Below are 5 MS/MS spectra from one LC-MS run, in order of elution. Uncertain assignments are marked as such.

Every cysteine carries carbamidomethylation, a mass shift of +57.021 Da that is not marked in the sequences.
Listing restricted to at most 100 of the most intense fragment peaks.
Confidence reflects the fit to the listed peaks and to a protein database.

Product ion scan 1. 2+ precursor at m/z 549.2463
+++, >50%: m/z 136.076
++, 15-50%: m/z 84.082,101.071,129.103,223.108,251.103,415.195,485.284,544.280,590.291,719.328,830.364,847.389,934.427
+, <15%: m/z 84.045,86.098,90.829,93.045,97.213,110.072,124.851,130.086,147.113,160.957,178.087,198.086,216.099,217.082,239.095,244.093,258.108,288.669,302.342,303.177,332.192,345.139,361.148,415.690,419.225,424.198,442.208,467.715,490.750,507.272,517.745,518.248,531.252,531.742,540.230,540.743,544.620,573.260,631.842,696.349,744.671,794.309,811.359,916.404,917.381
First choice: YSQEGNSGQK [confident, 99%]
Share of listed intensity explained: 76%; Taxon: Homo sapiens
Explained peaks:
136.076 Y immonium
101.071 Q immonium
590.291 y6
719.328 y7
934.427 y9
223.108 a2
847.389 y8
84.082 K-NH3 immonium
129.103 y1-H2O
251.103 b2
415.195 y8-H2O^2
830.364 y8-NH3
147.113 y1
84.045 E-H2O immonium
419.225 y4
916.404 y9-H2O
415.690 y8-NH3^2
424.198 y8^2
258.108 internal-QE
345.139 internal-SQE
216.099 internal-SQ
361.148 b3-H2O
332.192 y3
573.260 y6-NH3
130.086 y1-NH3
467.715 y9^2
198.086 internal-SQ-H2O

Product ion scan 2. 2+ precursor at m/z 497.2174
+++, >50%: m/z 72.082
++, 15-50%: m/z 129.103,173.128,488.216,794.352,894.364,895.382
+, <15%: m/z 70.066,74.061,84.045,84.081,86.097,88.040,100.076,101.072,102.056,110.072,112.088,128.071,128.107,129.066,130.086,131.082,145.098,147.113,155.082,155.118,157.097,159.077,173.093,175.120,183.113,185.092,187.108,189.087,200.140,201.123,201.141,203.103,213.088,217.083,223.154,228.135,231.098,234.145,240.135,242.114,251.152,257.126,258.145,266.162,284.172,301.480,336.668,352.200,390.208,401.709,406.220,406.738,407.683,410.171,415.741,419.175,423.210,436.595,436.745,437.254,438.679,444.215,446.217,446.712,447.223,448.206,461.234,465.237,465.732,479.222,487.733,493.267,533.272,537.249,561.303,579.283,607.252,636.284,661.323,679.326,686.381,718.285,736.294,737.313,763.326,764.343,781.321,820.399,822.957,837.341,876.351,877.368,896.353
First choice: VGTECGNQ[Deamidated]K [tentative, 50%]; alternatively VGTECGN[Deamidated]QK [tentative, 40%]
Localization is not certain.
Taxon: Homo sapiens
Explained peaks, taking the likeliest candidate:
72.082 V immonium
894.364 y8
129.103 a2
488.216 parent-H2O^2
607.252 y5
438.679 y8-H2O^2
157.097 b2
84.081 K-NH3 immonium
74.061 T immonium
837.341 y7
736.294 y6
147.113 y1
84.045 E-H2O immonium
447.223 y4
410.171 y7-H2O^2
419.175 y7^2
231.098 internal-TE
876.351 y8-H2O
258.145 b3
213.088 internal-TE-H2O
102.056 E immonium
159.077 internal-GT
131.082 internal-GT-CO
130.086 y1-NH3
240.135 b3-H2O
718.285 b7
203.103 internal-TE-CO

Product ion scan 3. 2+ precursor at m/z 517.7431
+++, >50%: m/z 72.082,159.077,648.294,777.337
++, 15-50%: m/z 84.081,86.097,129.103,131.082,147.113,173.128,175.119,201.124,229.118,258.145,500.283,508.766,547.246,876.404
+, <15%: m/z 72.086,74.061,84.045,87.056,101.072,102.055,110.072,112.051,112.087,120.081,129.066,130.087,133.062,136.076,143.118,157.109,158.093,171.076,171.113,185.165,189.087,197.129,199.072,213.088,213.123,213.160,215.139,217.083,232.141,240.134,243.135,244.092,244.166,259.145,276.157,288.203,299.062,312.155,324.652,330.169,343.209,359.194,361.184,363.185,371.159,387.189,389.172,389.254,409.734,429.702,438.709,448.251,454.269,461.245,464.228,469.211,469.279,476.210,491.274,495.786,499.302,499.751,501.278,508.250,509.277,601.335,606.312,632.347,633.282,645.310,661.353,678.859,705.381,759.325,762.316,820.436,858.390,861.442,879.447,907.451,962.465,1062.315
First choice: SAVETADEGR [confident, 99%]
Share of listed intensity explained: 59%; Taxon: Homo sapiens
Explained peaks:
72.082 V immonium
777.337 y7
648.294 y6
159.077 b2
258.145 b3
131.082 a2
201.124 internal-VE-CO
547.246 y5
229.118 internal-VE
876.404 y8
175.119 y1
759.325 y7-H2O
476.210 y4
102.055 E immonium
361.184 y3
429.702 y8-H2O^2
84.045 E-H2O immonium
232.141 y2
157.109 y1-H2O
387.189 b4
112.087 R-NH3 immonium
74.061 T immonium
171.113 internal-AV
240.134 b3-H2O
330.169 internal-VET
438.709 y8^2
359.194 a4
158.093 y1-NH3
312.155 internal-VET-H2O
143.118 internal-AV-CO
858.390 y8-H2O
324.652 y6^2
389.172 y7^2

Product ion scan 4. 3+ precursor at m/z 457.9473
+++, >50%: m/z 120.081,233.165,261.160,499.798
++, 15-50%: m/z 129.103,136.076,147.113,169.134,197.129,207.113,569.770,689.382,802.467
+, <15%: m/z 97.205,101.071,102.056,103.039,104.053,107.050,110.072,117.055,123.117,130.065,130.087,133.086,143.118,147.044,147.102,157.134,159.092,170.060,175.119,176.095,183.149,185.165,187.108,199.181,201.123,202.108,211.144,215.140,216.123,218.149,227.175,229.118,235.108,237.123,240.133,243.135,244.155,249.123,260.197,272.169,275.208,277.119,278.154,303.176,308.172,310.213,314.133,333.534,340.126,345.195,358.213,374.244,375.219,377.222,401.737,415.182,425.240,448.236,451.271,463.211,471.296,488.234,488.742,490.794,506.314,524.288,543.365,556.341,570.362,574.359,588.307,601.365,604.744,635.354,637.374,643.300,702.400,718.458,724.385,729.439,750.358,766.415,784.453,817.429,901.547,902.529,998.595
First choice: FLIPVLN[Deamidated]GLEKK [confident, 99%]
Share of listed intensity explained: 69%; Taxon: Homo sapiens
Explained peaks:
120.081 F immonium
499.798 y9^2
233.165 a2
261.160 b2
689.382 y6
802.467 y7
169.134 internal-PV-CO
197.129 internal-PV
129.103 y1-H2O
147.113 y1
556.341 y10^2
574.359 y5
310.213 internal-IPV
275.208 y2
130.087 y1-NH3
102.056 E immonium
201.123 internal-LN[Deamidated]-CO
998.595 y9
374.244 b3
183.149 internal-IP-CO
211.144 internal-IP
425.240 internal-PVLN[Deamidated]
199.181 internal-LI-CO
345.195 y6^2
490.794 y9-H2O^2
471.296 b4
784.453 y7-H2O
229.118 internal-LN[Deamidated]
401.737 y7^2
570.362 b5
215.140 internal-LE-CO
227.175 internal-LI
333.534 y9^3
415.182 internal-N[Deamidated]GLE
243.135 internal-LE
451.271 y8^2

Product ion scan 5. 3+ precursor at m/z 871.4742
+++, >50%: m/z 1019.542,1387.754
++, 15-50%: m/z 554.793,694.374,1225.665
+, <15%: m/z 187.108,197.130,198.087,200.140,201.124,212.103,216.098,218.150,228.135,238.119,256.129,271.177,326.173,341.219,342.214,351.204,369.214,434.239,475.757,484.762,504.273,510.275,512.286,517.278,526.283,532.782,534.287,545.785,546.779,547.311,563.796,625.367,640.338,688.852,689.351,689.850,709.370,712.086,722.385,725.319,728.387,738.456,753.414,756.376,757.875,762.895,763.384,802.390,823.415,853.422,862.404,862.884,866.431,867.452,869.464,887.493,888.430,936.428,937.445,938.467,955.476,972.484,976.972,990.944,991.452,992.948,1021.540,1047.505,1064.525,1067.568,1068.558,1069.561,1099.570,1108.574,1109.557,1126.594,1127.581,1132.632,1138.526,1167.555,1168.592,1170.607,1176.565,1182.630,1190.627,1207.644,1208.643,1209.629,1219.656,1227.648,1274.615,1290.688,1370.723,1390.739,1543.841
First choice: [Carbamyl]-VKASGPGLNTTGVPASLPVEFTIDAK [confident, 99%]
Share of listed intensity explained: 63%; Taxon: Homo sapiens
Explained peaks:
1387.754 y13
1019.542 y9
554.793 b12-H2O^2
694.374 y6
1225.665 b13
1126.594 b12
526.283 b11-H2O^2
256.129 internal-PAS
271.177 b2
484.762 b10^2
1208.643 b13-NH3
1219.656 y11
238.119 internal-PAS-H2O
369.214 internal-PASL
1109.557 b12-NH3
510.275 y9^2
1127.581 y23-NH3^2
1207.644 b13-H2O
753.414 b8
216.098 internal-NT
201.124 y2-NH3
342.214 b3
228.135 internal-LN
1290.688 y12
200.140 y2-H2O
475.757 b10-H2O^2
212.103 internal-GPG
563.796 b12^2
218.150 y2
1108.574 b12-H2O
197.130 internal-VP
434.239 b9^2
547.311 y5
823.415 y7
326.173 internal-PVE
1543.841 y15
640.338 b7
1132.632 y10
1370.723 y13-NH3
688.852 b15-NH3^2
1069.561 b11
198.087 internal-NT-H2O

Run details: Source organism: Homo sapiens. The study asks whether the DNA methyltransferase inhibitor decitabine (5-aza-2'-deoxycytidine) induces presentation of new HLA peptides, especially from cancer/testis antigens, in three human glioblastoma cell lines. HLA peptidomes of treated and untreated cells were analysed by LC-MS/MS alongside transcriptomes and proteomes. The sample: material: glioblastoma cell line cells. Peptide fragmentation: HCD.